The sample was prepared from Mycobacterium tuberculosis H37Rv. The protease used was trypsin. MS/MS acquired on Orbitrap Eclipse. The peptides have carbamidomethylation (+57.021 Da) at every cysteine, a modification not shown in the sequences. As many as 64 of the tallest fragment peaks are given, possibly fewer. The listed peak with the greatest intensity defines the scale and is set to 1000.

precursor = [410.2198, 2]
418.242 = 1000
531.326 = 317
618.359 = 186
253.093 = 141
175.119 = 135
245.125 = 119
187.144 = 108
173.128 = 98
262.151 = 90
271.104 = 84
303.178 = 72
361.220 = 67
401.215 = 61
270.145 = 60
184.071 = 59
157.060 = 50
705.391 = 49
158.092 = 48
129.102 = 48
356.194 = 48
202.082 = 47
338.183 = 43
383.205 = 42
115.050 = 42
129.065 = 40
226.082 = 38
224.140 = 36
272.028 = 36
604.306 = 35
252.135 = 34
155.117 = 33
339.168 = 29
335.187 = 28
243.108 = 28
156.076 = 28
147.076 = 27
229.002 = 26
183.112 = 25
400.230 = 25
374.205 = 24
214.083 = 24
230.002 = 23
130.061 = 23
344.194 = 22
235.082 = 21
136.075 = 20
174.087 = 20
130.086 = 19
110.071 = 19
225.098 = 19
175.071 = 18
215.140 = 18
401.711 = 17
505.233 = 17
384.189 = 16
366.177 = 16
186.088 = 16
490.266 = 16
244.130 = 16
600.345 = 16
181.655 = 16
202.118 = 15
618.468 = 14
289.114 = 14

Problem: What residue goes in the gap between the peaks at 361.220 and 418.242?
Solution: Spacing 57.022 -> glycine (G), residue mass 57.021.

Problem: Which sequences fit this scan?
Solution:
1. GGSSIGVSR (confidence 0.99)

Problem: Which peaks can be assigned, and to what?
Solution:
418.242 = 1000 y4+
531.326 = 317 y5+
618.359 = 186 y6+
253.093 = 141 ?
175.119 = 135 y1+
245.125 = 119 y2-NH3+
187.144 = 108 ?
173.128 = 98 ?
262.151 = 90 y2+
271.104 = 84 b4-H2O+
303.178 = 72 ?
361.220 = 67 y3+
401.215 = 61 prec-H2O++
270.145 = 60 ?
184.071 = 59 b3-H2O+
157.060 = 50 int. SS-H2O
705.391 = 49 y7+
158.092 = 48 y1-NH3+
129.102 = 48 ?
356.194 = 48 ?
202.082 = 47 b3+
338.183 = 43 ?
383.205 = 42 ?
115.050 = 42 b2+
129.065 = 40 ?
226.082 = 38 ?
224.140 = 36 ?
272.028 = 36 ?
604.306 = 35 ?
252.135 = 34 ?
155.117 = 33 ?
339.168 = 29 ?
335.187 = 28 ?
243.108 = 28 ?
156.076 = 28 ?
147.076 = 27 int. SS-CO
229.002 = 26 ?
183.112 = 25 ?
400.230 = 25 y4-H2O+
374.205 = 24 ?
214.083 = 24 ?
230.002 = 23 ?
130.061 = 23 ?
344.194 = 22 y3-NH3+
235.082 = 21 ?
136.075 = 20 ?
174.087 = 20 a3+
130.086 = 19 ?
110.071 = 19 ?
225.098 = 19 ?
175.071 = 18 int. SS
215.140 = 18 ?
401.711 = 17 prec-NH3++
505.233 = 17 ?
384.189 = 16 b5-H2O+
366.177 = 16 ?
186.088 = 16 ?
490.266 = 16 ?
244.130 = 16 int. GVS
600.345 = 16 y6-H2O+
181.655 = 16 ?
202.118 = 15 ?
618.468 = 14 ?
289.114 = 14 b4+

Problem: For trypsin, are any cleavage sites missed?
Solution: It has none.

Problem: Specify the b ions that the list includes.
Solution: b2, b3 and b4.

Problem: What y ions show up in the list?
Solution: y1, y2, y3, y4, y5, y6 and y7.

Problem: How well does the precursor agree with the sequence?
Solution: Taking 410.2196 as the calculated m/z, the error equals +0.5 ppm.